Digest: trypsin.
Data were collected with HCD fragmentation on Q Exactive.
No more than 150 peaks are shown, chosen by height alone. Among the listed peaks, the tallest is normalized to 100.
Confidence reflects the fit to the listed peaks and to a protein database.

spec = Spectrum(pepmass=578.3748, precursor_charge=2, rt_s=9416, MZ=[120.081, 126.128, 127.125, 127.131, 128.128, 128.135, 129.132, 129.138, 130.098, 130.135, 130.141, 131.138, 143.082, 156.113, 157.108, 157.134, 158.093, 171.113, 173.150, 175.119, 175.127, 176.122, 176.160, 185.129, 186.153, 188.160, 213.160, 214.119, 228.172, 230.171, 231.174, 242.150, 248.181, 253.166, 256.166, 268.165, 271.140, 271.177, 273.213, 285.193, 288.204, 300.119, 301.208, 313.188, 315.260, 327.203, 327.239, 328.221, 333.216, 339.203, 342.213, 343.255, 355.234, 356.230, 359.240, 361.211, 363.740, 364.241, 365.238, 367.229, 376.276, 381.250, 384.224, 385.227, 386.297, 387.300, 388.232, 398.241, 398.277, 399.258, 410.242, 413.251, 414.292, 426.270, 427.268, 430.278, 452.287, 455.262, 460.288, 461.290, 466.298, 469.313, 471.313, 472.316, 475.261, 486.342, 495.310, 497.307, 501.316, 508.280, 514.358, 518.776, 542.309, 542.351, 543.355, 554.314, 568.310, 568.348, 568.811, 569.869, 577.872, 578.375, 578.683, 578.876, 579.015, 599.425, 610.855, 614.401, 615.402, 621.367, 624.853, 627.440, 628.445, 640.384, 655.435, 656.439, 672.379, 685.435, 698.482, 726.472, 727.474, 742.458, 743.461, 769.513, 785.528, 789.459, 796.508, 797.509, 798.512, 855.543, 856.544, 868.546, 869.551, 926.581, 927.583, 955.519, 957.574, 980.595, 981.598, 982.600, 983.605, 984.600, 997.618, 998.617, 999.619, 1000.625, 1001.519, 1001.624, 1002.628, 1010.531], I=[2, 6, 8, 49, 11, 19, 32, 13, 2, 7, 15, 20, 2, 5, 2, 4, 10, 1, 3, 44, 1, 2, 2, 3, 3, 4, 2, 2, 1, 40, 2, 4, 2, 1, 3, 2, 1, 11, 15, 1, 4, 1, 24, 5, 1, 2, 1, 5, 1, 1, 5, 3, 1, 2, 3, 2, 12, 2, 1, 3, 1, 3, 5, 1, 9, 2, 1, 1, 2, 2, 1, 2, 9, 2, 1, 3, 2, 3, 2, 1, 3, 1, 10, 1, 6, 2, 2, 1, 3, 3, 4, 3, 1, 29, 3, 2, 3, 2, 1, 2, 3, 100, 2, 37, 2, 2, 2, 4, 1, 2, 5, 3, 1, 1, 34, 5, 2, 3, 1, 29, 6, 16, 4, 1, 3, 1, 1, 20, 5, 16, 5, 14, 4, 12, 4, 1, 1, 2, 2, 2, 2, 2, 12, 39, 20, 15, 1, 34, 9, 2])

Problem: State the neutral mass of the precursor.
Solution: Taking the proton mass 1.00728 off the m/z and then multiplying by 2 gives 1154.735 Da.

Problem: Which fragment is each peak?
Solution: 175.12 (y1 +R); 288.20 (y2 +L); 359.24 (y3 +A); 430.28 (y4 +A); 501.32 (y5 +A); 614.40 (y6 +L); 685.44 (y7 +A); 742.46 (y8 +G); 855.54 (y9 +L); 301.21 (b1 +[+229.1629]-A); 414.29 (b2 +L); 471.31 (b3 +G); 542.35 (b4 +A); 655.44 (b5 +L); 726.47 (b6 +A); 797.51 (b7 +A); 868.55 (b8 +A); 157.11 (y1-H2O); 158.09 (y1-NH3); 271.18 (y2-NH3); 342.21 (y3-NH3); 413.25 (y4-NH3); 273.21 (a1); 386.30 (a2); 514.36 (a4); 627.44 (a5); 698.48 (a6); 769.51 (a7); 578.38 (parent(2+)); 143.08 (internal AA); 157.13 (internal AL-CO); 171.11 (internal LG); 185.13 (internal AL); 214.12 (internal AAA); 242.15 (internal LGA); 256.17 (internal ALA); 313.19 (internal GALA); 327.20 (internal ALAA); 355.23 (internal LGAL); 230.17 (cleaved tag); 126.13 (tag reporter); 127.13 (tag reporter); 127.13 (tag reporter); 128.13 (tag reporter); 128.14 (tag reporter); 129.13 (tag reporter); 129.14 (tag reporter); 130.14 (tag reporter); 130.14 (tag reporter); 131.14 (tag reporter); 176.12 (y1 13C); 231.17 (cleaved tag 13C); 387.30 (a2 13C); 472.32 (b3 13C); 543.36 (b4 13C); 578.88 (parent(2+) 13C); 615.40 (y6 13C); 628.45 (a5 13C); 656.44 (b5 13C); 727.47 (b6 13C); 743.46 (y8 13C); 798.51 (b7 13C); 856.54 (y9 13C); 869.55 (b8 13C)

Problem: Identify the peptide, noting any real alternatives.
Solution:
1. [+229.1629]-ALGALAAALR 0.99
Further peaks fit a co-eluting peptide: [+229.1629]-MFLRGDSVIVVLR/3 at m/z 578.68, with 486.34 (y4); 508.28 (b2); 599.43 (y5); 621.37 (b3); 785.53 (y7); 957.57 (y9)